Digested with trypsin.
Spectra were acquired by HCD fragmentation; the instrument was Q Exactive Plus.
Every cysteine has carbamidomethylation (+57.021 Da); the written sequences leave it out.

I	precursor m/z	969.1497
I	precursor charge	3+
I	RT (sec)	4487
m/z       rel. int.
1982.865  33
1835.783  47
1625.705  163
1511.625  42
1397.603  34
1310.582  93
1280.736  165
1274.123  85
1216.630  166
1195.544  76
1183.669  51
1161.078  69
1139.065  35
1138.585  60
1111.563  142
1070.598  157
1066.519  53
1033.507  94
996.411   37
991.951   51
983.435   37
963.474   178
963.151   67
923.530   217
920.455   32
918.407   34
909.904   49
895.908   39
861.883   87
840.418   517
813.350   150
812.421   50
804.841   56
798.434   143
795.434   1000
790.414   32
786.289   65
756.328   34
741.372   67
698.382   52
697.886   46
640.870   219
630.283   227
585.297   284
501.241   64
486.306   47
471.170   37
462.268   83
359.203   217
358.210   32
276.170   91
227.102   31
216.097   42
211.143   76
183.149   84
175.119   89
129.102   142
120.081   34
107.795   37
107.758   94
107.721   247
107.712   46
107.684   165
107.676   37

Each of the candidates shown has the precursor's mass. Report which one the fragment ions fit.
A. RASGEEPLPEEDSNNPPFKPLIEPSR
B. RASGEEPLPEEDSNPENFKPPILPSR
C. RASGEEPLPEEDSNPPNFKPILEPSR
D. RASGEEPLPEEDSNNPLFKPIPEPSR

D, peptide RASGEEPLPEEDSNNPLFKPIPEPSR. Per candidate, the matched b and y ions number 22 for A, 16 for B, 16 for C and 31 for D.

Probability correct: 99%
Peaks accounted for: 175.119 = y1; 359.203 = y3; 585.297 = y5; 698.382 = y6; 795.434 = y7; 923.530 = y8; 462.268 = y8++; 1070.598 = y9; 1183.669 = y10; 1280.736 = y11; 640.870 = y11++; 697.886 = y12++; 798.434 = y14++; 920.455 = y16++; 1033.507 = y18++; 1138.585 = y20++; 501.241 = b5; 630.283 = b6; 840.418 = b8; 1066.519 = b10; 1195.544 = b11; 1310.582 = b12; 1397.603 = b13; 756.328 = b14++; 1625.705 = b15; 813.350 = b15++; 861.883 = b16++; 918.407 = b17++; 991.951 = b18++; 1161.078 = b21++; 1274.123 = b23++; 804.841 = b15-NH3++; 909.904 = b17-NH3++; 983.435 = b18-NH3++; 812.421 = a8; 963.151 = precursor-H2O+++; 963.474 = precursor-NH3+++; 183.149 = int. PL-CO; 211.143 = int. PL; 216.097 = int. ASG; 227.102 = int. EP; 276.170 = int. FK; 358.210 = int. PLF; 471.170 = int. PEED; 486.306 = int. PLFK; 120.081 = immonium F